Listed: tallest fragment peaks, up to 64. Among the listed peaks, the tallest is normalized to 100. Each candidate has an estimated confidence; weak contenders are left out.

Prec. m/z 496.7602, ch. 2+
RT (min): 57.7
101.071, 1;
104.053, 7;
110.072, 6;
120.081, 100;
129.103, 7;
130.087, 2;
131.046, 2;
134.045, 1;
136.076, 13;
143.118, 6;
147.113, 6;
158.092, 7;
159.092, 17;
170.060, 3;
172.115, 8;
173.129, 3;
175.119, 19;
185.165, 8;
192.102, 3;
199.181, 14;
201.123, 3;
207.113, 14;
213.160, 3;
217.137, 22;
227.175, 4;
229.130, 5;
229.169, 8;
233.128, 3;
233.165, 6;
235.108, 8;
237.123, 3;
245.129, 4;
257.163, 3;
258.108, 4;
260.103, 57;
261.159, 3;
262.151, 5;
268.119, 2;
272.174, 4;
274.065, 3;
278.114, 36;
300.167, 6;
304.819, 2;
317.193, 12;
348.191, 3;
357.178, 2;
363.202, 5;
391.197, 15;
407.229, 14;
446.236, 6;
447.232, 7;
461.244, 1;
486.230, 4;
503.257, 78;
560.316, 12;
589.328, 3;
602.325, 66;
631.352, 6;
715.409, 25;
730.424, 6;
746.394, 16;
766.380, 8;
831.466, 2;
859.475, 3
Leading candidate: (carb)-SFLVGEAAR
Assignment confidence: almost certain
Alternatives: nothing close
PTMs: carbamylation on the N-terminus
Backbone bonds with an ion: 7 of 8
From protein: Peroxisomal acyl-coenzyme A oxidase 1 (ACOX1, Q15067)
Taxon: Homo sapiens
Neutral mass: 991.506 Da
Order not fixed by the main ion series: none
Peak identities:
101.071, 1 <none>;
104.053, 7 <none>;
110.072, 6 <none>;
120.081, 100 <Imm-F>;
129.103, 7 <none>;
130.087, 2 <none>;
131.046, 2 <b1>;
134.045, 1 <none>;
136.076, 13 <none>;
143.118, 6 <none>;
147.113, 6 <none>;
158.092, 7 <y1-NH3>;
159.092, 17 <none>;
170.060, 3 <none>;
172.115, 8 <none>;
173.129, 3 <none>;
175.119, 19 <y1>;
185.165, 8 <LV-CO internal>;
192.102, 3 <none>;
199.181, 14 <none>;
201.123, 3 <none>;
207.113, 14 <none>;
213.160, 3 <LV internal>;
217.137, 22 <none>;
227.175, 4 <none>;
229.130, 5 <y2-NH3>;
229.169, 8 <none>;
233.128, 3 <none>;
233.165, 6 <FL-CO internal>;
235.108, 8 <none>;
237.123, 3 <none>;
245.129, 4 <none>;
257.163, 3 <none>;
258.108, 4 <GEA internal>;
260.103, 57 <b2-H2O>;
261.159, 3 <FL internal>;
262.151, 5 <none>;
268.119, 2 <none>;
272.174, 4 <none>;
274.065, 3 <none>;
278.114, 36 <b2>;
300.167, 6 <y3-NH3>;
304.819, 2 <none>;
317.193, 12 <y3>;
348.191, 3 <none>;
357.178, 2 <VGEA internal>;
363.202, 5 <a3>;
391.197, 15 <b3>;
407.229, 14 <none>;
446.236, 6 <y4>;
447.232, 7 <none>;
461.244, 1 <none>;
486.230, 4 <y5-NH3>;
503.257, 78 <y5>;
560.316, 12 <none>;
589.328, 3 <none>;
602.325, 66 <y6>;
631.352, 6 <none>;
715.409, 25 <y7>;
730.424, 6 <none>;
746.394, 16 <none>;
766.380, 8 <none>;
831.466, 2 <none>;
859.475, 3 <none>

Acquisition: Derived from Homo sapiens. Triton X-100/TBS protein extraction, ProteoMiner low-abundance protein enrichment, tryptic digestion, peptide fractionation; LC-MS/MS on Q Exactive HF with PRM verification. Conditions of this sample: material: liver tissue; method: LC-MS/MS, Q Exactive HF. The digesting enzyme was trypsin. Fragmentation used: HCD.